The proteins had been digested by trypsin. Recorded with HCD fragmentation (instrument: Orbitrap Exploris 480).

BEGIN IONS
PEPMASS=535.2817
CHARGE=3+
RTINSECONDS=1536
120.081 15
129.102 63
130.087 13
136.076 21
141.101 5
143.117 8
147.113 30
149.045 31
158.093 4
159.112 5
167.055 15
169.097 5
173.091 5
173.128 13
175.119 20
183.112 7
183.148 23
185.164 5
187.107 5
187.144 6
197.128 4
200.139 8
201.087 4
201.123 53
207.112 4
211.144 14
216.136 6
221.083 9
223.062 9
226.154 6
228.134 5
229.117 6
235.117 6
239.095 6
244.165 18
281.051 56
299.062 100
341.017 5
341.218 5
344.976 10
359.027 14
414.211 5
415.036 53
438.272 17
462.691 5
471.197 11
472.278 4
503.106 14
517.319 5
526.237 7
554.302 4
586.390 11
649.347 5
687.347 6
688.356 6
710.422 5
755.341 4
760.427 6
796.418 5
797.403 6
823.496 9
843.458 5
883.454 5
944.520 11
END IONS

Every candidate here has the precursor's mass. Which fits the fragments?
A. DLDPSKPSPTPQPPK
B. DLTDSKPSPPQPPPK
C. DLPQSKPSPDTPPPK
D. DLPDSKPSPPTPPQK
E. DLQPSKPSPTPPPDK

Choose B, DLTDSKPSPPQPPPK.

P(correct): 99%
Interpreted peaks: y1-18 = 129.10; y1-17 = 130.09; y1 = 147.11; a2 = 201.12; y2-18 = 226.15; b2 = 229.12; y2 = 244.17; y3 = 341.22; y4 = 438.27; y13^2 = 688.36; y7 = 760.43; y9 = 944.52